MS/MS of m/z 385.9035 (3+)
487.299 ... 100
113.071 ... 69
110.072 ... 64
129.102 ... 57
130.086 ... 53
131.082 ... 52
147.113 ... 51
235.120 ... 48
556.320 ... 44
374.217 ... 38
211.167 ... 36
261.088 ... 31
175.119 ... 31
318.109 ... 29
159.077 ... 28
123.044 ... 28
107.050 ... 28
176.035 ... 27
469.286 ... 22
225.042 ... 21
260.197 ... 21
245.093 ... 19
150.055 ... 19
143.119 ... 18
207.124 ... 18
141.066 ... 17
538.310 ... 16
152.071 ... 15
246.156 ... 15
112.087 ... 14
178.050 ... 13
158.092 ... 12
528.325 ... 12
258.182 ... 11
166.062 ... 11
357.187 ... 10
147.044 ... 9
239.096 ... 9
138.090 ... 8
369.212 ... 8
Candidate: LRAQSILQAR (99%)
Chemical formula: C49H90N18O14 | Precursor mass error: +0.2 ppm | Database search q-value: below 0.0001 | Source protein: Thioredoxin reductase (trxB, P80880) | Position in protein: 180-189 | Taxon: Bacillus subtilis
Ion assignments: 487.299 y4, 556.320 b5, 374.217 y3, 175.119 y1, 469.286 b4, 538.310 b5-H2O, 246.156 y2, 112.087 R-NH3 immonium, 158.092 y1-NH3, 528.325 a5, 357.187 y3-NH3

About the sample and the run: The sample was obtained from Bacillus subtilis subsp. subtilis str. 168. The sample: strain: 168. Enzyme used for proteolysis: trypsin. Instrument = Q Exactive.